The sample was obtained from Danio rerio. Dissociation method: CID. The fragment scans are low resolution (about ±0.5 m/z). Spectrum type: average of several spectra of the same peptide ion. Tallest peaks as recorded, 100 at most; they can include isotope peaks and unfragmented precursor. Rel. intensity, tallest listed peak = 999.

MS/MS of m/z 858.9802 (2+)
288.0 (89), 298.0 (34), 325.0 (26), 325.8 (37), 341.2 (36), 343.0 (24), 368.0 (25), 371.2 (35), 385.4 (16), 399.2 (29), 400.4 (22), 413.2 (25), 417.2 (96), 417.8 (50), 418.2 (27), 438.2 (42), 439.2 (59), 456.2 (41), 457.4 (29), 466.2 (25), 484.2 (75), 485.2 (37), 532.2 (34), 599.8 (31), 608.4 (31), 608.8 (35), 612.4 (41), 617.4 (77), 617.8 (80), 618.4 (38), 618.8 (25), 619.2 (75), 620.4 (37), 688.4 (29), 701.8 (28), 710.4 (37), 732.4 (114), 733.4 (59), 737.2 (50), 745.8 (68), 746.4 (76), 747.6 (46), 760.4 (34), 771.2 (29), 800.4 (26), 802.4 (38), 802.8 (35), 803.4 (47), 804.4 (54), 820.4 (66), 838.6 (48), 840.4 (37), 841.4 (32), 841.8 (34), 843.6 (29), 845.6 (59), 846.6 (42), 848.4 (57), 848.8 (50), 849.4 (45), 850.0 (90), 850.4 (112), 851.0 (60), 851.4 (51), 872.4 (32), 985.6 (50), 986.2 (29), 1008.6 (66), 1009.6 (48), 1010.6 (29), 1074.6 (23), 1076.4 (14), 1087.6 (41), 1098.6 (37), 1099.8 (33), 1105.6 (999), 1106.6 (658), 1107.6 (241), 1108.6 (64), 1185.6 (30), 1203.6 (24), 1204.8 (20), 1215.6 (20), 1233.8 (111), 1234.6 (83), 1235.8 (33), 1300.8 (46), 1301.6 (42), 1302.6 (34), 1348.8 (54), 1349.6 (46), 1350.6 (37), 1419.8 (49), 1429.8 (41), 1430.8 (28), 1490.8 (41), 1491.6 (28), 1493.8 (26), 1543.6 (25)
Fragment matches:
ion	m/z
y2	288.0
y3	417.2
y4	532.2
y5	619.2
y6	732.4
y7	845.6
y8	1008.6
y9	1105.6
y10	1233.8
y11	1348.8
y12	1419.8
y13	1490.8
b5	484.2
b6	612.4
b8	872.4
b9	985.6
b10	1098.6
b11	1185.6
b12	1300.8
b13	1429.8
y3-18	399.2
y9-18	1087.6
y10-18	1215.6
b5-18	466.2
a4	341.2
a5	456.2
prec-18^2	850.0
y6 M+1	733.4
y8 M+1	1009.6
y9 M+1	1106.6
b13 M+1	1430.8
Peptide call: ILAADKPYILSDELR (prob. 0.99)
Mods: none
Molecular formula: C78H129N19O24
Explained intensity: 52%
Order not fixed by the main ion series: L14-R15